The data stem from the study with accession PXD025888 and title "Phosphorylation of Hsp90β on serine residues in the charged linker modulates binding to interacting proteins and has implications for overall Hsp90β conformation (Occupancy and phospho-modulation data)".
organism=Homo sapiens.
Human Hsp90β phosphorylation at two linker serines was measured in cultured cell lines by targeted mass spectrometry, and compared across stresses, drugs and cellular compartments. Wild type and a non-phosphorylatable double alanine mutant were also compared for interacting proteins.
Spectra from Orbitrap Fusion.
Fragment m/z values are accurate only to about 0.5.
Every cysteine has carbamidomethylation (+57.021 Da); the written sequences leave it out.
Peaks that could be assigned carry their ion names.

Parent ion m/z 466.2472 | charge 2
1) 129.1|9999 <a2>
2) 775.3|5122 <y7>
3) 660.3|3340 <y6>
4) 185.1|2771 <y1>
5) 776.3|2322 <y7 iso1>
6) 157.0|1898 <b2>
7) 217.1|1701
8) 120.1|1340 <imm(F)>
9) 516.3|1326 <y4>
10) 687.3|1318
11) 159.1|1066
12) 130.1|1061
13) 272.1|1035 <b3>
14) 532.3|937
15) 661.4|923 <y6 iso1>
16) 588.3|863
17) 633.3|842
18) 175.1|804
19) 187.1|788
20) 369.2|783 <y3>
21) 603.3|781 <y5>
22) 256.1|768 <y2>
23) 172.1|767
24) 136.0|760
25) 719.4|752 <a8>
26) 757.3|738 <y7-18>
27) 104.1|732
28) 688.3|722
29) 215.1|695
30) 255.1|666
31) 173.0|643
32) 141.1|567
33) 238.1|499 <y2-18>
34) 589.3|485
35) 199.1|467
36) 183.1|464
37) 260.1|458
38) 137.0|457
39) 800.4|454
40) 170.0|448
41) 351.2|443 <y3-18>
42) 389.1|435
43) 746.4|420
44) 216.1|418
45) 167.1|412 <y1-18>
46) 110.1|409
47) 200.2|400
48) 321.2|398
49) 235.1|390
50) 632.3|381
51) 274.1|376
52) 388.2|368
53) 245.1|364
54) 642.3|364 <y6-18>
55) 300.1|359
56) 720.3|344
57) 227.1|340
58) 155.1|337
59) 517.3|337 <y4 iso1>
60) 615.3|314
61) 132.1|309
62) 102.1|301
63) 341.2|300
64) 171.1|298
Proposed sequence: GVDGSFLAR[Label:13C(6)15N(4)] (very strong, 99%)
Modifications: a heavy SILAC label on R9
Molecular formula: C34[13C]6H64N8[15N]4O13
Mass error: -0.0 ppm
Bonds covered: 7 of 8
Source protein: Tyrosine-protein phosphatase non-receptor type 11 (PTPN11, Q06124)
Residues: 24-32
Order not fixed by the main ion series: G1-V2